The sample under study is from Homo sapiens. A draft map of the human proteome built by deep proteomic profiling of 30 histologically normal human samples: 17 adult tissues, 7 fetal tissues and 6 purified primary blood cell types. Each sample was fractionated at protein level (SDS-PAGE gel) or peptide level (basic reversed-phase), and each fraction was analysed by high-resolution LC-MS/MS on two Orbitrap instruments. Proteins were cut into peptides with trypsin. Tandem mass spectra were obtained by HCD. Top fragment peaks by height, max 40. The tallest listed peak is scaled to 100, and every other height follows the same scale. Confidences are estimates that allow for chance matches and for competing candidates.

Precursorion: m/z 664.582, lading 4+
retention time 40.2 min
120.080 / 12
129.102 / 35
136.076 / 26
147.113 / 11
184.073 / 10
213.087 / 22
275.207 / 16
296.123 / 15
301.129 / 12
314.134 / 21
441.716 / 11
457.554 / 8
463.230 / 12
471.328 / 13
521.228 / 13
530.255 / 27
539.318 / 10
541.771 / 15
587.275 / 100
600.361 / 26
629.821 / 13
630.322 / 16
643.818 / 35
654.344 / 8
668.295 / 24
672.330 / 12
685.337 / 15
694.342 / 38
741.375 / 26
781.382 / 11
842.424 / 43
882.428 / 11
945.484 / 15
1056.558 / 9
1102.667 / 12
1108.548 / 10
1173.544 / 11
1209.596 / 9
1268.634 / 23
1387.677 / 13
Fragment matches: 129.102 (y1-H2O), 136.076 (Imm-Y), 147.113 (y1), 213.087 (internal PD), 275.207 (y2), 296.123 (internal TPD-H2O), 301.129 (b2), 314.134 (internal TPD), 463.230 (b11 3+), 530.255 (b8 2+), 539.318 (y4), 587.275 (b9 2+), 643.818 (b10 2+), 654.344 (y5), 694.342 (b11 2+), 741.375 (y6), 842.424 (y7), 1056.558 (y9), 1173.544 (b9), 1268.634 (y11), 1387.677 (b11)
Best hit: HYSRLEIC[+57.0215]NLTPDTLTSDTYKK (high, 99%)
Mods: carbamidomethylation on C8; Calculated monoisotopic mass: 2654.3010 Da; From protein: Calpain-2 catalytic subunit (CAPN2, P17655); Protein positions: 334-355; Stretches of unproven order: H1-Y2, S3-C8, P12-D13, T14-L15, T19-Y20